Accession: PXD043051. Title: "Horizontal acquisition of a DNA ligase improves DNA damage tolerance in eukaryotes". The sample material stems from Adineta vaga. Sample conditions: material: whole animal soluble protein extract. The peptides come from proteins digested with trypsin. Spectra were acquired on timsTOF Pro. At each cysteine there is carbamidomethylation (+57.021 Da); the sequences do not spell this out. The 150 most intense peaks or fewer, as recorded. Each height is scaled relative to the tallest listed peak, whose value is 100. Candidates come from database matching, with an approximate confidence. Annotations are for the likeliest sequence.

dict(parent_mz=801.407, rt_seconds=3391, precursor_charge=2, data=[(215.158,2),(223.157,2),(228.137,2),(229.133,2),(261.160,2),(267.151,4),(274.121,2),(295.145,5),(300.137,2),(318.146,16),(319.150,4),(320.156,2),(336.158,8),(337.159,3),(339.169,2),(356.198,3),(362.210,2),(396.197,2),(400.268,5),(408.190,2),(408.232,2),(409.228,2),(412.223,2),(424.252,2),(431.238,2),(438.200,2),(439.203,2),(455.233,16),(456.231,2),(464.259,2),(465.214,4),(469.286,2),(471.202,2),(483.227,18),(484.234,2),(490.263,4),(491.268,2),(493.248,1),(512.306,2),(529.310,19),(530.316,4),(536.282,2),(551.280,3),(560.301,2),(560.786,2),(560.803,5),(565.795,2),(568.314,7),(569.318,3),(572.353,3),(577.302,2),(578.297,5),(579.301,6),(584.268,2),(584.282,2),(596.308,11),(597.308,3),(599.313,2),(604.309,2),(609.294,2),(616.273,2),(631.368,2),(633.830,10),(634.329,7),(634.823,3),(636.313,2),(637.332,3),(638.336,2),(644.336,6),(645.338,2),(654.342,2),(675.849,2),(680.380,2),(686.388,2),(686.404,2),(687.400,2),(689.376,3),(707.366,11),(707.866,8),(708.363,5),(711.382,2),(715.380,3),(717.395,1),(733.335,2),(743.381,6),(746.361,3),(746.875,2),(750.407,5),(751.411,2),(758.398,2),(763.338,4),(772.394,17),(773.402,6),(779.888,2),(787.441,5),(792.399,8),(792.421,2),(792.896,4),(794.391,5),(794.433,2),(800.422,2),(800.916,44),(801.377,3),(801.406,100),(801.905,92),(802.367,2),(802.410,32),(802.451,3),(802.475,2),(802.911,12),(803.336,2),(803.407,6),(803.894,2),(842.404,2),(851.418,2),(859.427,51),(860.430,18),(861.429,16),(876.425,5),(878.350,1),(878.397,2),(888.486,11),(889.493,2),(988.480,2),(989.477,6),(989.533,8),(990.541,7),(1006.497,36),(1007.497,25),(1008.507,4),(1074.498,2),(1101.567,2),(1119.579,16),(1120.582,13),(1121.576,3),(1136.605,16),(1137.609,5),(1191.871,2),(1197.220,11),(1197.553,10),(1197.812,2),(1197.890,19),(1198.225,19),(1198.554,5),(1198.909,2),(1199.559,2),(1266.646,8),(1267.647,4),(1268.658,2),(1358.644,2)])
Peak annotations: 261.160 [int(FL)], 267.151 [int(FF-CO)], 295.145 [int(FF)], 318.146 [b3-H2O], 319.150 [b3-H2O+i], 320.156 [b3-H2O+2i], 336.158 [b3], 337.159 [b3+i], 400.268 [y3], 408.232 [int(FFL)], 455.233 [a4], 465.214 [b4-H2O], 483.227 [b4], 484.234 [b4+i], 529.310 [y4], 530.316 [y4+i], 551.280 [y9-H2O²⁺], 560.301 [y9²⁺], 568.314 [a5], 569.318 [a5+i], 578.297 [b5-H2O], 596.308 [b5], 597.308 [b5+i], 633.830 [y10²⁺], 634.329 [y10²⁺+i], 644.336 [y5], 645.338 [y5+i], 707.366 [y11²⁺], 707.866 [y11²⁺+i], 708.363 [y11²⁺+2i], 715.380 [a6], 743.381 [b6], 772.394 [y6], 773.402 [y6+i], 792.399 [p-H2O²⁺], 792.896 [p-H2O²⁺+i], 801.406 [p²⁺], 801.905 [p²⁺+i], 802.410 [p²⁺+2i], 802.911 [p²⁺+3i], 842.404 [y7-NH3], 859.427 [y7], 860.430 [y7+i], 861.429 [y7+2i], 988.480 [y8-H2O], 989.477 [y8-NH3], 1006.497 [y8], 1007.497 [y8+i], 1008.507 [y8+2i], 1101.567 [y9-H2O], 1119.579 [y9], 1120.582 [y9+i], 1121.576 [y9+2i], 1266.646 [y10], 1267.647 [y10+i], 1268.658 [y10+2i], 1358.644 [b11]
Candidates: {"STFFLFSQDERPK": 0.99}
PTMs: none
Theoretical neutral mass: 1600.7886 Da
Bonds covered: 10 of 12
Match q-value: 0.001
Peptide ends: one end was not made by the enzyme